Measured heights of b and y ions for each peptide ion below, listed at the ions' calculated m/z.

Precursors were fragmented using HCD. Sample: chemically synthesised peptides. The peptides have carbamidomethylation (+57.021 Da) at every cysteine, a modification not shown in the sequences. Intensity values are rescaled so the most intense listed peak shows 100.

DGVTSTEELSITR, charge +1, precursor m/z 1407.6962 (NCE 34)
175.1190 41 y1
276.1666 7 y2
373.1718 8 b4
389.2507 6 y3
476.2827 9 y4
589.3668 35 y5
690.2941 7 b7
718.4094 27 y6
819.3367 14 b8
932.4207 5 b9
1035.5317 5 y9
1292.6692 100 y12

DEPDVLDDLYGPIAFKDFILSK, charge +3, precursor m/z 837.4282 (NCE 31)
147.1128 22 y1
234.1448 59 y2
342.1296 41 b3
347.2289 33 y3
457.1565 100 b4
460.3130 10 y4
534.8080 14 y9^2+
556.2249 56 b5
607.3813 8 y5
639.8765 48 y11^2+
668.3872 59 y12^2+
669.3090 21 b6
722.4083 19 y6
749.9188 38 y13^2+
784.3359 24 b7
806.4609 27 y14^2+
850.5033 18 y7
863.9744 23 y15^2+
899.3629 39 b8
921.4879 41 y16^2+
978.0298 74 y17^2+
997.5717 34 y8
1012.4470 24 b9
1027.5641 24 y18^2+
1068.6088 44 y9
1085.0775 28 y19^2+
1232.5317 12 b11
1278.7456 36 y11
1335.7671 49 y12
1498.8304 16 y13

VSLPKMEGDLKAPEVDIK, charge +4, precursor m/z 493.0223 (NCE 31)
147.1128 45 y1
187.1077 27 b2
188.1155 2 y3^2+
260.1969 100 y2
350.6974 18 y6^2+
375.2238 7 y3
386.2160 7 y7^2+
450.2635 11 y8^2+
474.2922 8 y4
506.8055 36 y9^2+
524.9482 4 y14^3+
557.2991 98 y15^3+
592.8297 10 y11^2+
594.9938 23 y16^3+
603.3348 5 y5
624.0045 51 y17^3+
635.3472 3 b12^2+
657.3510 9 y12^2+
700.3876 59 y6
722.8712 26 y13^2+
748.3949 5 b14^2+
771.4247 43 y7
786.9187 15 y14^2+
835.4451 41 y15^2+
1012.6037 2 y9

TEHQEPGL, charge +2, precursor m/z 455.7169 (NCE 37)
132.1019 70 y1
189.1234 20 y2
231.0975 5 b2
248.6112 3 b4^2+
286.1761 72 y3
313.1324 8 b5^2+
361.6588 3 b6^2+
368.1565 100 b3
496.2150 73 b4
625.2576 83 b5
722.3104 2 b6
779.3318 10 b7

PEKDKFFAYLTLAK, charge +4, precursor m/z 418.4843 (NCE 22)
147.1128 7 y1
166.1206 1 y3^2+
216.6445 8 y4^2+
218.1499 16 y2
227.1026 3 b2
273.1865 4 y5^2+
299.6634 2 b5^2+
321.8360 1 b8^3+
331.2340 21 y3
354.7182 1 y6^2+
373.1976 1 b6^2+
376.1904 4 b9^3+
413.8851 2 b10^3+
432.2816 63 y4
446.7318 3 b7^2+
447.5677 4 b11^3+
482.2504 26 b8^2+
545.3657 18 y5
563.7820 100 b9^2+
598.3195 1 b5
620.3240 22 b10^2+
670.8479 3 b11^2+
708.4291 2 y6
745.3879 1 b6
892.4564 1 b7

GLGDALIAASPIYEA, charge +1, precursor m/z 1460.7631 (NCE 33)
343.1612 55 b4
382.1609 43 y3
414.1983 100 b5
527.2824 81 b6
592.2977 78 y5
640.3665 34 b7
679.3297 28 y6
711.4036 25 b8

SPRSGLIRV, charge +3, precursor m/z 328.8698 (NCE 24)
118.0863 1 y1
171.1002 1 b3^2+
185.0921 1 b2
194.1394 2 y3^2+
214.6162 1 b4^2+
243.1270 3 b5^2+
250.6814 2 y4^2+
274.1874 9 y2
299.6690 1 b6^2+
341.1932 1 b3
387.2714 34 y3
400.7587 16 y7^2+
434.2616 1 b8^2+
449.2851 100 y8^2+
485.2467 16 b5
500.3555 5 y4
557.3770 2 y5
598.3307 5 b6
644.4090 2 y6